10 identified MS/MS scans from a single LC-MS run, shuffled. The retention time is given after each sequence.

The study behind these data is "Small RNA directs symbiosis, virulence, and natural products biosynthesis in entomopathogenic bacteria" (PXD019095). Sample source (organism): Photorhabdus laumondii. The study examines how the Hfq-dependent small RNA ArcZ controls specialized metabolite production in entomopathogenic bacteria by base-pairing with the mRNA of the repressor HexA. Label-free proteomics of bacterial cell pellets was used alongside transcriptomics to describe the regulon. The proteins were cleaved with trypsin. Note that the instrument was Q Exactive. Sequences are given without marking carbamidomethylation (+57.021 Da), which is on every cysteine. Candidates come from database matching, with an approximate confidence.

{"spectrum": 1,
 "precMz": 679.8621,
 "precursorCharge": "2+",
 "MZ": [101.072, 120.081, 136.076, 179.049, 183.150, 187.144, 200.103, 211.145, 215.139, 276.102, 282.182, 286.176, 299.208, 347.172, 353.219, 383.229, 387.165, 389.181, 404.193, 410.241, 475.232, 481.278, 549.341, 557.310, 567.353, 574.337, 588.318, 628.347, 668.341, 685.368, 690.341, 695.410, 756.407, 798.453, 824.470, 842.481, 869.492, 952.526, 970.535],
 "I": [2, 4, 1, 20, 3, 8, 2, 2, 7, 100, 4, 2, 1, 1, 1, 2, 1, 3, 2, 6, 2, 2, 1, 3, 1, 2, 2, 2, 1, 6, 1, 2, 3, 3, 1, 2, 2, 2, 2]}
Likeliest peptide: TIAPIAQFQIPC [99%]
Interpreted peaks:
- y2, 276.102
- y1, 179.049
- a2, 187.144
- b2, 215.139
- internal PIAQFQ, 685.368
- internal PIAQ, 410.241
- internal IAP, 282.182
- imm F, 120.081
- y3, 389.181
- internal PIAQF, 557.310
- internal PI-CO, 183.150
- internal PI, 211.145
- b3, 286.176
- internal QFQ, 404.193
- b7, 695.410
- internal AQ, 200.103
- internal AQFQ, 475.232
- imm Q, 101.072
- b9-H2O, 952.526
- b4, 383.229
- b9, 970.535
- b8, 842.481
- b8-H2O, 824.470
- b6, 567.353
- b6-H2O, 549.341
- internal APIA, 353.219
- internal AQF, 347.172
Recorded at 65.7 min

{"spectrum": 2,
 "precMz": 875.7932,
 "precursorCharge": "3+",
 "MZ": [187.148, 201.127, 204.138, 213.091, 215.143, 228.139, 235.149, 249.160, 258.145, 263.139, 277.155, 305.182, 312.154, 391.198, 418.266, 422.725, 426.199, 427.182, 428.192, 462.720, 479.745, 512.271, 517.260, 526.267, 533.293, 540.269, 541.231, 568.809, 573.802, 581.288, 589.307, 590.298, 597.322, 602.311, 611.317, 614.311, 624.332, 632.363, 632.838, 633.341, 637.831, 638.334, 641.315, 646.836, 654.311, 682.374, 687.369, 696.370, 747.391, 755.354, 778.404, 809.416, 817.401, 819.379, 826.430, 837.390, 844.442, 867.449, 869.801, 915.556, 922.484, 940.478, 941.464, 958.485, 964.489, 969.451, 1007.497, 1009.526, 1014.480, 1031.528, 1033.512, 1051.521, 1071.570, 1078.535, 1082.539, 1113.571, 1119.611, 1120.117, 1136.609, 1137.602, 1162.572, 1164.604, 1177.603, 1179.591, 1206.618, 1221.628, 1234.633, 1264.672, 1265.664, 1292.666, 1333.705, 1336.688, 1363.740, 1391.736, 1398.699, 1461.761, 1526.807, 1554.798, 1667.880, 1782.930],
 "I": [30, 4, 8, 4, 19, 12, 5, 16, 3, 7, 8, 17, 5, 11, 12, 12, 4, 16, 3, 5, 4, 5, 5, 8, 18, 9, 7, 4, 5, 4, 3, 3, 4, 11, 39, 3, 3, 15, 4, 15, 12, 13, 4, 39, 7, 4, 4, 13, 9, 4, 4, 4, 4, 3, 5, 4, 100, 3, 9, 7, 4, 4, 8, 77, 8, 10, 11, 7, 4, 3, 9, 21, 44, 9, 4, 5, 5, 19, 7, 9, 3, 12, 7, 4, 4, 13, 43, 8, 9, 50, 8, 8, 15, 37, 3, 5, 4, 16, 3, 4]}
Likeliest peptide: TLFDRPSFSIGAVYINPDVDITGK [99%]
Interpreted peaks:
- y8, 844.442
- y9, 958.485
- b12, 1292.666
- y10, 1071.570
- y11, 1234.633
- b11 2+, 611.317
- b12 2+, 646.836
- b13, 1391.736
- internal IT-CO, 187.148
- b9, 1051.521
- internal IT, 215.143
- y5, 533.293
- y3, 305.182
- internal YI-CO, 249.160
- internal PDVD, 427.182
- b14, 1554.798
- y6, 632.363
- b5, 633.341
- a13, 1363.740
- b11, 1221.628
- b12-H2O 2+ isotope, 638.334
- b13 2+, 696.370
- y8 2+, 422.725
- b10, 1164.604
- internal IN, 228.139
- y4, 418.266
- b12-H2O 2+, 637.831
- internal YIN, 391.198
- b11-H2O 2+, 602.311
- a12 isotope, 1265.664
- b9-H2O, 1033.512
- y7, 747.391
- internal PDVDI, 540.269
- a10 isotope, 1137.602
- internal YI, 277.155
- y12, 1333.705
- b9 2+, 526.267
- y9-NH3, 941.464
- a12, 1264.672
- b8, 964.489
- a10, 1136.609
- internal VY, 263.139
- y14, 1461.761
- b9-H2O 2+, 517.260
- y8-H2O, 826.430
- b10-H2O 2+, 573.802
- internal VY-CO, 235.149
- internal PDV, 312.154
- internal PDVDIT, 641.315
- y9 2+, 479.745
- internal SI, 201.127
- b13-H2O 2+, 687.369
- a14, 1526.807
- internal NPDV, 426.199
- y9-H2O, 940.478
- internal PD, 213.091
- internal PSFSIG, 589.307
- y5-H2O 2+, 258.145
- b15, 1667.880
- internal PDVD isotope, 428.192
Recorded at 67.0 min

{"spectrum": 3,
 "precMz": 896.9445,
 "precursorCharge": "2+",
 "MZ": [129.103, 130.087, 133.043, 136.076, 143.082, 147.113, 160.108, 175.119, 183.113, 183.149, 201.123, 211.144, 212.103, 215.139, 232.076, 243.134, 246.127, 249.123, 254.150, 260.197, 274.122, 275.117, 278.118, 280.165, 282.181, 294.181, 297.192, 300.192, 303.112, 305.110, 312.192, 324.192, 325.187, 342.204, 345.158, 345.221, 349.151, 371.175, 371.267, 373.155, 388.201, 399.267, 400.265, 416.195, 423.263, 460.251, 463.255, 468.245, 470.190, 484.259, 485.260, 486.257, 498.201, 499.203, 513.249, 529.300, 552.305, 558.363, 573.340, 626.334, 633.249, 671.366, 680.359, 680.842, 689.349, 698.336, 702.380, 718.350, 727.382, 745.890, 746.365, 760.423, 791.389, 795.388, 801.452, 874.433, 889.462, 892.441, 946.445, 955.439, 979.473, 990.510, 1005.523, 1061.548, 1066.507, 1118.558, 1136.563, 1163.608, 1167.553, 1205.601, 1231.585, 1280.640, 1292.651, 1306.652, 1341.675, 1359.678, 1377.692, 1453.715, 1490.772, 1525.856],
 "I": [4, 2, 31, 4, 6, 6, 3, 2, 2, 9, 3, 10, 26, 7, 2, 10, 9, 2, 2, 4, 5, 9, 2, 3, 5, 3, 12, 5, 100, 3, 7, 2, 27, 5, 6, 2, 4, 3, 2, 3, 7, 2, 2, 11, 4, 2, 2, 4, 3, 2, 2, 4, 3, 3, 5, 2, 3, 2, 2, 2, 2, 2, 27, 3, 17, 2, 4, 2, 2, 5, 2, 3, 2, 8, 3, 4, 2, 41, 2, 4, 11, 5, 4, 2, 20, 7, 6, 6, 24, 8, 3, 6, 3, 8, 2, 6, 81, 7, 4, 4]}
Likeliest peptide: AACLPLTSSPN[Deamidated]GAEYLK [99%]
Interpreted peaks:
- b3, 303.112
- y13, 1377.692
- y8, 892.441
- imm C(cam), 133.043
- y6, 680.359
- y11, 1167.553
- y10, 1066.507
- y13 2+, 689.349
- b4, 416.195
- y9, 979.473
- internal LP, 211.144
- internal CL-CO, 246.127
- a3, 275.117
- internal LP-CO, 183.149
- y7, 795.388
- internal LT, 215.139
- internal PLT, 312.192
- a4, 388.201
- y12, 1280.640
- y1, 147.113
- b2, 143.082
- y13-H2O, 1359.678
- internal ACL, 345.158
- b5, 513.249
- internal CL, 274.122
- y14 2+, 745.890
- y14, 1490.772
- imm Y, 136.076
- y3, 423.263
- y1-H2O, 129.103
- y2, 260.197
- internal PLTSS, 486.257
- y8-H2O, 874.433
- y13-NH3 2+, 680.842
- internal CLP, 371.175
- internal PN[Deamidated]GAE, 470.190
- y4, 552.305
- internal PLT-H2O, 294.181
- b7, 727.382
- a5, 485.260
- internal PN[Deamidated]GAEY, 633.249
- internal AC, 232.076
- internal CLPL, 484.259
- y1-NH3, 130.087
- b6, 626.334
Recorded at 45.4 min

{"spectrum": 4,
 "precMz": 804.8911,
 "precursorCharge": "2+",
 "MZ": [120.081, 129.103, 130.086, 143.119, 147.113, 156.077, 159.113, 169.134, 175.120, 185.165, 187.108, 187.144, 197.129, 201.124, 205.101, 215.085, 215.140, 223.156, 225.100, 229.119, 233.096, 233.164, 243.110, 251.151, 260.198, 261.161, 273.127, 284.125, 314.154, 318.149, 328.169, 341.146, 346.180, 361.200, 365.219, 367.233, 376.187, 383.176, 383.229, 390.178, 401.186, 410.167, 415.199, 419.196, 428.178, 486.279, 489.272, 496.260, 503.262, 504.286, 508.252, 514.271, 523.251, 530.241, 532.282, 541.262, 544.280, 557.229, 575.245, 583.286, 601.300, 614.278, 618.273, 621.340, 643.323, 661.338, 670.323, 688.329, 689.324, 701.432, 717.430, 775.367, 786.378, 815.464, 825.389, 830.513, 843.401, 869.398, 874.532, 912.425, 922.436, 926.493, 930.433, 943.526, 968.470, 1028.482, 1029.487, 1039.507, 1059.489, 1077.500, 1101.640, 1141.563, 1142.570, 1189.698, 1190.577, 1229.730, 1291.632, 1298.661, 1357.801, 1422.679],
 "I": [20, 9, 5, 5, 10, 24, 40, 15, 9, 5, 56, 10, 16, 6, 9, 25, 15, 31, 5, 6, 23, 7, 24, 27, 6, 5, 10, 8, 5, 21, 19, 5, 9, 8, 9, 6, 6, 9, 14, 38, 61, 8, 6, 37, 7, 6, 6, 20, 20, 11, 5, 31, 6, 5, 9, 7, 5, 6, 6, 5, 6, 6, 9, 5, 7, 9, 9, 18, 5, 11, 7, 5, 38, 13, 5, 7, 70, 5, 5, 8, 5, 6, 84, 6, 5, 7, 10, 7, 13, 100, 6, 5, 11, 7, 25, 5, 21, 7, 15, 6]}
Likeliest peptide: SVMTLFSGPADIFSH [99%]
Interpreted peaks:
- y10, 1077.500
- y9, 930.433
- y8, 843.401
- b4-H2O, 401.186
- b2, 187.108
- a2, 159.113
- y7, 786.378
- y3, 390.178
- b4, 419.196
- b5-H2O, 514.271
- internal MT-H2O, 215.085
- y11, 1190.577
- y2, 243.110
- y1, 156.077
- internal MT, 233.096
- y12, 1291.632
- b3, 318.149
- y4, 503.262
- imm F, 120.081
- internal MTL-H2O, 328.169
- internal TL-H2O, 197.129
- internal TL, 215.140
- y10-H2O, 1059.489
- a5, 504.286
- internal TL-CO, 187.144
- b5, 532.282
- internal MTL, 346.180
- b6-H2O, 661.338
- internal MT-CO, 205.101
- y9-H2O, 912.425
- internal PAD, 284.125
- internal LF-CO, 233.164
- y13, 1422.679
- internal DI-CO, 201.124
- internal DI, 229.119
- internal DIF, 376.187
- y8-H2O, 825.389
- internal PADIF, 544.280
- y2-H2O, 225.100
- internal GPAD, 341.146
- y6, 689.324
- internal LF, 261.161
Recorded at 72.8 min

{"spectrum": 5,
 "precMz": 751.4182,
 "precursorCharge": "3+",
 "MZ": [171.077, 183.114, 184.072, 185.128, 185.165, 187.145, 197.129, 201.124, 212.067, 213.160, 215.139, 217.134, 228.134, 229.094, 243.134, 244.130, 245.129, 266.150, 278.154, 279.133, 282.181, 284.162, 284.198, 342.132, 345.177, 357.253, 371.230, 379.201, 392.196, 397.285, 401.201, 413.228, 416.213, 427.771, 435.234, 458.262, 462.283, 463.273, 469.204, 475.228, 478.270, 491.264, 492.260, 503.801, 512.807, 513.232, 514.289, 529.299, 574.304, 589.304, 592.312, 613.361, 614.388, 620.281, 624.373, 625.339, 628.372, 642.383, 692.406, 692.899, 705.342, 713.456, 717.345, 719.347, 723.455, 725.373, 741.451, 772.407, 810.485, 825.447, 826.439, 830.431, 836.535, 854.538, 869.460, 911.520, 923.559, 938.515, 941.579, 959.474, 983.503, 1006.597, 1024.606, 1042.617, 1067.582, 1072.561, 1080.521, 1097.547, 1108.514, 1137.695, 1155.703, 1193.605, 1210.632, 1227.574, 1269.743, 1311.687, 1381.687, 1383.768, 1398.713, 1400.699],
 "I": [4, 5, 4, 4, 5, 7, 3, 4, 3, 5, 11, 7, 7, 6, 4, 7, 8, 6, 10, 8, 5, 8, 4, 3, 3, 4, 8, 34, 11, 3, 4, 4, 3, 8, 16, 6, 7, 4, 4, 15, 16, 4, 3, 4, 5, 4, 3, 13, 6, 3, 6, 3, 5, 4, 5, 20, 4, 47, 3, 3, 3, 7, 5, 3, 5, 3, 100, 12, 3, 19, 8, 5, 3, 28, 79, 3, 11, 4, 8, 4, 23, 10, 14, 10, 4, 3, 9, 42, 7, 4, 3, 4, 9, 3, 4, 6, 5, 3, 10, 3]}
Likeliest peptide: KDTIALVISTLNNPFFVTMK [99%]
Interpreted peaks:
- b7, 741.451
- y7, 869.460
- b6, 642.383
- y9, 1097.547
- y3, 379.201
- b8, 854.538
- y8, 983.503
- y5, 625.339
- y7 2+, 435.234
- y4, 478.270
- b10-H2O, 1024.606
- b5, 529.299
- y6, 772.407
- internal PFF, 392.196
- internal TI, 215.139
- b9-H2O, 923.559
- b10, 1042.617
- y2, 278.154
- y12, 1398.713
- y9-NH3, 1080.521
- y10, 1210.632
- b7 2+, 371.230
- b8 2+, 427.771
- internal PF, 245.129
- a7, 713.456
- b2, 244.130
- internal TI-CO, 187.145
- internal PF-CO, 217.134
- internal LN, 228.134
- b9-H2O 2+, 462.283
- y11, 1311.687
- internal PFFVT, 592.312
- b4, 458.262
- internal NN, 229.094
- internal LV, 213.160
- b6-H2O, 624.373
- y12-NH3, 1381.687
- internal LV-CO, 185.165
- b10-H2O 2+, 512.807
- internal IS-H2O, 183.114
- a6, 614.388
- internal PFFV, 491.264
- internal DTIA, 401.201
- y10-NH3, 1193.605
- internal ALV, 284.198
- internal IS, 201.124
- internal IA, 185.128
- b12, 1269.743
- b11-H2O, 1137.695
- y8 2+, 492.260
- b11, 1155.703
- internal STLN, 416.213
- b3, 345.177
- internal TI-H2O, 197.129
- internal IALV, 397.285
Recorded at 77.6 min

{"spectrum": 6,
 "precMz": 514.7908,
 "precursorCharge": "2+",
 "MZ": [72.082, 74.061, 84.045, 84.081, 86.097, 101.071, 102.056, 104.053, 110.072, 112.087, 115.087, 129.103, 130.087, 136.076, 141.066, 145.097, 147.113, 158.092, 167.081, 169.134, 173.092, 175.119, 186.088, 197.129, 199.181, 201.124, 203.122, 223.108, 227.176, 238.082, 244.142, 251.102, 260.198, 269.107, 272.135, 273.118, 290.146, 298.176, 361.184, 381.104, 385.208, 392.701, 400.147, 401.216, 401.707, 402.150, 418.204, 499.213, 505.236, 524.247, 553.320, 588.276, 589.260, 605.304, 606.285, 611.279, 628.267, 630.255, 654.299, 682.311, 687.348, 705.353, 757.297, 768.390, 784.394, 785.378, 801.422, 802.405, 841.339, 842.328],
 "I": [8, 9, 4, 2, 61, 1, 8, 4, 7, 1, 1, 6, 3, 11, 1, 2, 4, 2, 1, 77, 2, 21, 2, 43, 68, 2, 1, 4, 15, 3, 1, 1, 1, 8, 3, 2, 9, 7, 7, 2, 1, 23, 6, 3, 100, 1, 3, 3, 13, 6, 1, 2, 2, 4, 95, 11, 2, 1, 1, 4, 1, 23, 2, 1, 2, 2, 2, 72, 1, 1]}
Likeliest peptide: LIPVTSQN[Deamidated]R [98%]
Interpreted peaks:
- y7 2+, 401.707
- y5, 606.285
- internal PV-CO, 169.134
- y7, 802.405
- a2, 199.181
- imm L/I, 86.097
- internal PV, 197.129
- y6, 705.353
- y7-H2O 2+, 392.701
- y1, 175.119
- b2, 227.176
- y4, 505.236
- y2, 290.146
- imm T, 74.061
- imm V, 72.082
- internal PVT, 298.176
- imm Q-NH3, 84.045
- y3, 418.204
- y2-H2O, 272.135
- y7-H2O, 784.394
- y2-NH3, 273.118
- internal VT, 201.124
- y1-NH3, 158.092
- y5-NH3, 589.260
- y7-NH3, 785.378
- y5-H2O, 588.276
- imm Q, 101.071
- imm R-NH3, 112.087
- y6-H2O, 687.348
- internal PVTS, 385.208
Recorded at 21.8 min

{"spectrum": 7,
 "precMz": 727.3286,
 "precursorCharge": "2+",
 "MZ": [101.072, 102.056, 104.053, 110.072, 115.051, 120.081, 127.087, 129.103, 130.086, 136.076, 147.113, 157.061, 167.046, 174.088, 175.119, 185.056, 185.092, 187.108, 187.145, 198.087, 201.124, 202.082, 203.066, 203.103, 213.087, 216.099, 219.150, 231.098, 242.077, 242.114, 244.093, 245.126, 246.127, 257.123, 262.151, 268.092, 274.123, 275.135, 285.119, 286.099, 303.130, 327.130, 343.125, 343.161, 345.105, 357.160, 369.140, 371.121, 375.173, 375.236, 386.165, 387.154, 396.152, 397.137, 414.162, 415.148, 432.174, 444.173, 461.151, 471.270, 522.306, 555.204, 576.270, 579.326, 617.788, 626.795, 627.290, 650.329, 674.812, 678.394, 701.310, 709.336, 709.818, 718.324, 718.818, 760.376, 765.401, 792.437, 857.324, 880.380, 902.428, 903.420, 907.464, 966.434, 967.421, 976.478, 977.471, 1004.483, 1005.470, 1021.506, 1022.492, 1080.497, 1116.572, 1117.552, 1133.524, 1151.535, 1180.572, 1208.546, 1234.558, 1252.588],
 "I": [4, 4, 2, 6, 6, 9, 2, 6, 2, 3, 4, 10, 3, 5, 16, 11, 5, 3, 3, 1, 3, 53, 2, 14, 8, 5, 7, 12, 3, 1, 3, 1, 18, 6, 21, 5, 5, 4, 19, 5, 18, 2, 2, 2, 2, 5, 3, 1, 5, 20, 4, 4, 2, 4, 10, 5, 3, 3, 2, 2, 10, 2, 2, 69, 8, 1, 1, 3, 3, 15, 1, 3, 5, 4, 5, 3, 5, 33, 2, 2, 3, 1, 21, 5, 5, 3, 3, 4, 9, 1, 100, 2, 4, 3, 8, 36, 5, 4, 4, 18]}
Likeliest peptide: SNTEN[Deamidated]DNVGFLSR [90%]
Interpreted peaks:
- y9, 1022.492
- y5, 579.326
- b2, 202.082
- y10, 1151.535
- y7, 792.437
- y2, 262.151
- y8, 907.464
- y3, 375.236
- b3-H2O, 285.119
- b3, 303.130
- y11, 1252.588
- y1, 175.119
- y6, 678.394
- internal TE-CO, 203.103
- internal TE, 231.098
- b2-NH3, 185.056
- y4, 522.306
- b4-H2O, 414.162
- imm F, 120.081
- y9-NH3, 1005.470
- y10-H2O, 1133.524
- internal TE-H2O, 213.087
- y11-H2O 2+, 617.788
- internal NT, 216.099
- a2, 174.088
- p-NH3 2+, 718.818
- b4-NH3, 415.148
- y9-H2O, 1004.483
- a3, 275.135
- p-H2O 2+, 718.324
- internal DNVG, 386.165
- imm E, 102.056
- internal N[Deamidated]DNV, 444.173
- internal LS, 201.124
- b4, 432.174
- y12-H2O 2+, 674.812
- y10 2+, 576.270
- b8-H2O, 857.324
- internal TEN[Deamidated]D, 461.151
- internal N[Deamidated]DN, 345.105
- internal NT-H2O, 198.087
- y2-NH3, 245.126
- y11 2+ isotope, 627.290
- y11 2+, 626.795
Recorded at 30.3 min

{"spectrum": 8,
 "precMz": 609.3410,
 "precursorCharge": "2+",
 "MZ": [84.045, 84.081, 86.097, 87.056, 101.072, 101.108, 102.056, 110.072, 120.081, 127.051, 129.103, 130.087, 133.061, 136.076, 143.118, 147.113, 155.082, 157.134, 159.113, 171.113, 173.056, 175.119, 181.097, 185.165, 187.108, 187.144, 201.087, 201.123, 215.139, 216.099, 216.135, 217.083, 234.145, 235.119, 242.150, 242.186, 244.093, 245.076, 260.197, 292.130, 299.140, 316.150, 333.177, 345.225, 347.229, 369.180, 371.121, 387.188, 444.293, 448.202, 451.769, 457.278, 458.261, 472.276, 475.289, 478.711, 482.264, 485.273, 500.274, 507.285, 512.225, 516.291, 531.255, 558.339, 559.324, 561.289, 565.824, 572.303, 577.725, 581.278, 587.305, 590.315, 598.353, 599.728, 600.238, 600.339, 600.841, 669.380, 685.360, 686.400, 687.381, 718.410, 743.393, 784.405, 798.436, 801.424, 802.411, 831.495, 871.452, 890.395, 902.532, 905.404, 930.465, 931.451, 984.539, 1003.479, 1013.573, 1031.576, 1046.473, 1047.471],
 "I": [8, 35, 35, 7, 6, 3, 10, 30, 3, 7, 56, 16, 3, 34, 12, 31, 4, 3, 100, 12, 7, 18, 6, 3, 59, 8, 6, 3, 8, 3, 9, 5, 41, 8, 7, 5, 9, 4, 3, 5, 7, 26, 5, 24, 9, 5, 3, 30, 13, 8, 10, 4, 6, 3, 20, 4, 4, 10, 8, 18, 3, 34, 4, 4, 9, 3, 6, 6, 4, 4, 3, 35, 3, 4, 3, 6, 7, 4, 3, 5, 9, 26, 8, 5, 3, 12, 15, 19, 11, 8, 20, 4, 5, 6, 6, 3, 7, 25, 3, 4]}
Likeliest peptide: SVEALKN[Deamidated]QISK [99%]
Interpreted peaks:
- a2, 159.113
- b2, 187.108
- y1-H2O, 129.103
- y2, 234.145
- imm L/I, 86.097
- imm K-NH3, 84.081
- y5, 590.315
- y9 2+, 516.291
- y1, 147.113
- b4, 387.188
- b3, 316.150
- y6, 718.410
- y9, 1031.576
- y4, 475.289
- y8, 902.532
- y7, 831.495
- y9-H2O 2+, 507.285
- y1-NH3, 130.087
- b8, 871.452
- y8 2+, 451.769
- internal LKN[Deamidated]Q, 485.273
- imm E, 102.056
- y3, 347.229
- y2-H2O, 216.135
- internal N[Deamidated]Q, 244.093
- imm E-H2O, 84.045
- b7, 743.393
- b5, 500.274
- y9-H2O, 1013.573
- internal QI, 242.150
- p-H2O 2+ isotope, 600.841
- b9, 984.539
- y10 2+, 565.824
- y5-H2O, 572.303
- imm Q, 101.072
- p-H2O 2+, 600.339
- internal EA, 201.087
- y4-NH3, 458.261
- internal LK, 242.186
- b4-H2O, 369.180
- b5-H2O, 482.264
- y4-H2O, 457.278
- internal N[Deamidated]Q-CO, 216.099
- internal IS, 201.123
- imm K, 101.108
- a5, 472.276
Recorded at 17.0 min

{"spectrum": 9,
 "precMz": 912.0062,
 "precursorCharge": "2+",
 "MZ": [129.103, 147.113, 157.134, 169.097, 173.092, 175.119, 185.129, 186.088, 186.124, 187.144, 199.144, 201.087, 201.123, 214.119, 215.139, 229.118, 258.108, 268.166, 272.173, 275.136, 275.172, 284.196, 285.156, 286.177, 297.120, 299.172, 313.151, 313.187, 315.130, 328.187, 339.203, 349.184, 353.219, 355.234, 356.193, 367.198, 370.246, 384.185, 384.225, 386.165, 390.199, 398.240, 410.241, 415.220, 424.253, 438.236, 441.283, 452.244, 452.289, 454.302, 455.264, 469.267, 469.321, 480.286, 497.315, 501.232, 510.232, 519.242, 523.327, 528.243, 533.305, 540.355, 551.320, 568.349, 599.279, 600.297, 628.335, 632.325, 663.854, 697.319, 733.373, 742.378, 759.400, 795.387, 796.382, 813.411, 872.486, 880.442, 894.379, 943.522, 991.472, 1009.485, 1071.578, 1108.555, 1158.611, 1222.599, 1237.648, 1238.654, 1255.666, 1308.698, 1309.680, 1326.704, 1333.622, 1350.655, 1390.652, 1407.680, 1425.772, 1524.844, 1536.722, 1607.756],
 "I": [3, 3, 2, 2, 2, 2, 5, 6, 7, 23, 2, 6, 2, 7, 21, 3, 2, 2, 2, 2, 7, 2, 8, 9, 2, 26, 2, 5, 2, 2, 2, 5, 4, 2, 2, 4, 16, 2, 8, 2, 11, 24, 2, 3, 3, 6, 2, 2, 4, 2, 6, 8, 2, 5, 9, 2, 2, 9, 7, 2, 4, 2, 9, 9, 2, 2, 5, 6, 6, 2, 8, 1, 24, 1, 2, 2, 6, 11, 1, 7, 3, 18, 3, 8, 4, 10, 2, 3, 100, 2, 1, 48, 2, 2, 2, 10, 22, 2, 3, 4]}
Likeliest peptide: LANVVAPSQALPEAISSR [99%]
Interpreted peaks:
- y12, 1255.666
- y13, 1326.704
- b3, 299.172
- y7, 759.400
- b4, 398.240
- y14, 1425.772
- a4, 370.246
- b6, 568.349
- b6-NH3, 551.320
- internal ANVV, 384.225
- internal ANV, 285.156
- internal NV-CO, 186.124
- y9, 943.522
- internal NV, 214.119
- y8, 872.486
- internal EA, 201.087
- internal AN, 186.088
- y13 2+, 663.854
- y3, 349.184
- internal NVV, 313.187
- y12 2+, 628.335
- b5-NH3, 480.286
- b2, 185.129
- y11, 1158.611
- y5, 533.305
- y10, 1071.578
- y12-H2O isotope, 1238.654
- a6, 540.355
- internal PSQ, 313.151
- internal IS, 201.123
- y1, 175.119
- internal APSQ, 384.185
- y12-H2O, 1237.648
- internal QALP, 410.241
- y13-H2O, 1308.698
- internal EA-CO, 173.092
- internal VAP, 268.166
- y15, 1524.844
- a2, 157.134
- internal VV, 199.144
- internal AP, 169.097
- y7-NH3, 742.378
- y13-NH3, 1309.680
Recorded at 46.7 min

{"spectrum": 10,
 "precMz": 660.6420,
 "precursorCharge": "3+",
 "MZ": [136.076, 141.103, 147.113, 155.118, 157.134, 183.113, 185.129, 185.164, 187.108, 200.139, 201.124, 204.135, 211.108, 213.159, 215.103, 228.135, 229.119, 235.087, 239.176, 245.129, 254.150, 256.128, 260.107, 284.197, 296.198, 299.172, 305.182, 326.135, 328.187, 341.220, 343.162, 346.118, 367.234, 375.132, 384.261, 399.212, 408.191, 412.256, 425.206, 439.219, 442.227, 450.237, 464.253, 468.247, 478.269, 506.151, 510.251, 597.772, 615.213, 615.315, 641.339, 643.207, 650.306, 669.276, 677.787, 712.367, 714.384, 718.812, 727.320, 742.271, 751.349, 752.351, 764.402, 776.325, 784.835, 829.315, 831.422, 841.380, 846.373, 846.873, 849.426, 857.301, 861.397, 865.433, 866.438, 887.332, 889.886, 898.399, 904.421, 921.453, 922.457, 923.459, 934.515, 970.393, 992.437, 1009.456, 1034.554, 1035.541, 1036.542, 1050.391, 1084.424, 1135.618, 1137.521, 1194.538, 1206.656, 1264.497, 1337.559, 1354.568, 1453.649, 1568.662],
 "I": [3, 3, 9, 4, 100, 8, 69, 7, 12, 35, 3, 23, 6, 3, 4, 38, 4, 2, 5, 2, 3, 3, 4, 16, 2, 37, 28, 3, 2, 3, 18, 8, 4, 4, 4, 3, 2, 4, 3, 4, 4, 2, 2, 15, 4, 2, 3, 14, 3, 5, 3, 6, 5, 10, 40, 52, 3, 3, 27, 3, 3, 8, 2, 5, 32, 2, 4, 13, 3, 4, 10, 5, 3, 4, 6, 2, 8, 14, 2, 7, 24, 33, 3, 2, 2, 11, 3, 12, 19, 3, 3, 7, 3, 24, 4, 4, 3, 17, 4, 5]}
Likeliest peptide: ALNLDVCGQCHPFYTGK [99%]
Interpreted peaks:
- a2, 157.134
- b2, 185.129
- y6, 712.367
- y11 2+, 677.787
- internal LN, 228.135
- b3, 299.172
- internal LN-CO, 200.139
- y13 2+, 784.835
- y3, 305.182
- y12 2+, 727.320
- y10, 1194.538
- y2, 204.135
- internal NLD, 343.162
- y11, 1354.568
- y4, 468.247
- y10 2+, 597.772
- y15 2+, 898.399
- y14 2+, 841.380
- y2-NH3, 187.108
- y8, 1009.456
- y11-NH3 2+, 669.276
- y7, 849.426
- y1, 147.113
- internal CGQ, 346.118
- y15-NH3 2+, 889.886
- y13, 1568.662
- y13-NH3 2+, 776.325
- y5, 615.315
- internal NLDV, 442.227
- internal VC, 260.107
- y12, 1453.649
- internal DV, 215.103
- y7-H2O, 831.422
- a4, 384.261
- internal LD, 229.119
- internal DVC, 375.132
- b4, 412.256
- internal LNL, 341.220
- y12-NH3 2+, 718.812
- imm Y, 136.076
- internal LD-CO, 201.124
- y9, 1137.521
- internal CGQC, 506.151
- y8-NH3, 992.437
- y4-H2O, 450.237
- internal PFY, 408.191
- internal LDV, 328.187
- internal PF, 245.129
Recorded at 40.4 min